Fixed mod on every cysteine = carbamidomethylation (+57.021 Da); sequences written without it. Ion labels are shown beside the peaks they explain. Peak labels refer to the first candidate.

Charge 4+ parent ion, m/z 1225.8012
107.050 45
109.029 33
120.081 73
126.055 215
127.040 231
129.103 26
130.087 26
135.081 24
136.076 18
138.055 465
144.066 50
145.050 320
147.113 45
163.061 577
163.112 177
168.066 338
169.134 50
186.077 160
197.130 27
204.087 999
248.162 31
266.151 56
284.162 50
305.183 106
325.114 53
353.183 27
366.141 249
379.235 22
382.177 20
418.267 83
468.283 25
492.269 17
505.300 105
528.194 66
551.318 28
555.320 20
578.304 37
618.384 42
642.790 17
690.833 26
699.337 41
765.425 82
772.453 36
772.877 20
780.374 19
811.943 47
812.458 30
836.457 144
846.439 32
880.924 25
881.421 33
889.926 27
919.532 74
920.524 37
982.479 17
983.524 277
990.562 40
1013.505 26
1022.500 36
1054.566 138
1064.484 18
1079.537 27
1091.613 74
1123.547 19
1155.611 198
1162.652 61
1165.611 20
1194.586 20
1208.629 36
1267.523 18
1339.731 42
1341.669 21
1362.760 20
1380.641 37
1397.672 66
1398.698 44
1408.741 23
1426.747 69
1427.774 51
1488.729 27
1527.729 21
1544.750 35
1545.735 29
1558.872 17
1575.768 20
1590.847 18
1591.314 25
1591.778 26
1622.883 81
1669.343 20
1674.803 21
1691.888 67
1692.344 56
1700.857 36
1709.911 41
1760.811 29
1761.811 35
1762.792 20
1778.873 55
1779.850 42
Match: unidentified
Observed mass: 4899.176 Da

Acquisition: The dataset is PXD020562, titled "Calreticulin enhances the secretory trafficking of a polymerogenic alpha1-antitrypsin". The sample was obtained from Homo sapiens. Sample details: strain: Huh7.5; material: hepatoma cells; treatment: transfected with eYFP-ATZ; extract: GFP-Trap pull-down of eYFP-ATZ. The proteins were cleaved with trypsin. Precursors were fragmented using HCD.